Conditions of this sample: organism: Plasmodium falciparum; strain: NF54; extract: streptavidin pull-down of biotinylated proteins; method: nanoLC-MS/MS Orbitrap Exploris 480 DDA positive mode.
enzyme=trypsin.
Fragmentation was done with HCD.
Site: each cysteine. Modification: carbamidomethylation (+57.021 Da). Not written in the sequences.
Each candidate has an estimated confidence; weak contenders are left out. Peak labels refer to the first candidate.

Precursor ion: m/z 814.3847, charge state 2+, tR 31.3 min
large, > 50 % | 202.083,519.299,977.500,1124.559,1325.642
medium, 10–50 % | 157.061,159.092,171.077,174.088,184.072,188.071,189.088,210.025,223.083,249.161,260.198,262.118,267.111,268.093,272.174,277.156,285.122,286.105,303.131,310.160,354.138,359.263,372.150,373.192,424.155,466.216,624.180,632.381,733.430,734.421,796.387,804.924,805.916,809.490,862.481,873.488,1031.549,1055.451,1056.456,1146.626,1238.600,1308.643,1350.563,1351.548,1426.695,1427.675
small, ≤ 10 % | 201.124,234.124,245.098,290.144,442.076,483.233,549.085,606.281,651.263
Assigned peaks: 260.198 [y2+ +LK], 359.263 [y3+ +V], 519.299 [y4+ +C], 632.381 [y5+ +L], 733.430 [y6+ +T], 862.481 [y7+ +E], 977.500 [y8+ +D], 1124.559 [y9+ +F], 1238.600 [y10+ +N], 1325.642 [y11+ +S], 1426.695 [y12+ +T], 202.083 [b2+ +NS], 303.131 [b3+ +T], 184.072 [b2-H2O+], 285.122 [b3-H2O+], 286.105 [b3-NH3+], 372.150 [b4-H2O+], 1350.563 [b12-H2O+], 1351.548 [b12-NH3+], 174.088 [a2+], 171.077 [int. ST-H2O], 189.088 [int. ST], 234.124 [int. NF-CO], 262.118 [int. NF], 373.192 [int. LCV]
Candidate: NSTSNFDETLCVLK
Probability: 0.99
Mods: only the fixed ones
Theoretical neutral mass: 1626.7559 Da
Precursor error: -0.7 ppm
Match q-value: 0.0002